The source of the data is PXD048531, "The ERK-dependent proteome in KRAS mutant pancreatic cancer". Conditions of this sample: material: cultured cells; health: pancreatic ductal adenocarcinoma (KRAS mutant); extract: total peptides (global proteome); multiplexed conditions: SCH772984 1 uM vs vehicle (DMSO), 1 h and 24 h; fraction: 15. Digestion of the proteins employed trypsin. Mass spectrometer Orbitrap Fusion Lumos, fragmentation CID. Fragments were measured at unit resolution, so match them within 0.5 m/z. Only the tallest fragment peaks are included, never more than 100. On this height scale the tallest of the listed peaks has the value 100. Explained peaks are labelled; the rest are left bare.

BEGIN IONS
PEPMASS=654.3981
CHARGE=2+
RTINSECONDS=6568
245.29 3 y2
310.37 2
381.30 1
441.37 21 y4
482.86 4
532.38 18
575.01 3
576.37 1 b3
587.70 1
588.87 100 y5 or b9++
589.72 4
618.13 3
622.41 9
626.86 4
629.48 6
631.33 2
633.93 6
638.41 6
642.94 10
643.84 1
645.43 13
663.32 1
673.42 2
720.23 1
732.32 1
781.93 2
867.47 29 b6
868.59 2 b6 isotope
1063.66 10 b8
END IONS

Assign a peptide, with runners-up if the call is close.
[+304.2071]-VTASGFPVIL
Confidence: 0.99

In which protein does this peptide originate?
Beta-hexosaminidase subunit beta (HEXB, P07686), residues 436 to 445.

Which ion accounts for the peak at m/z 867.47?
The identity of the m/z 867.47 peak is b6: the first 6 residues (VTASGF), charge 1+.